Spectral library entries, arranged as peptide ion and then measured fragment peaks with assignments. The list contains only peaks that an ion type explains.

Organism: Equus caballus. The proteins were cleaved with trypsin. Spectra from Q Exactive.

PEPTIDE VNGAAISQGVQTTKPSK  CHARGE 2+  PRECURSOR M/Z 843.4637
147.1130 14 y1
200.1028 18 internal GAA
214.1189 27 b2
216.1344 11 y2-H2O
234.1449 21 y2
243.1089 54 internal NGA
271.1401 53 b3
285.1551 12 internal QGV
313.1871 19 y3-H2O
314.1459 82 internal NGAA
324.1676 12 b4-H2O
325.1500 15 b4-NH3
331.1975 100 y3
342.1771 16 b4
396.1874 39 b5-NH3
413.2143 21 b5
459.2937 25 y4
560.3416 14 y5
661.3878 20 y6
789.4471 13 y7
945.5394 34 y9
1056.5685 12 y10-NH3
1160.6276 81 y11
1273.7115 30 y12
1344.7468 24 y13
ID confidence: 0.99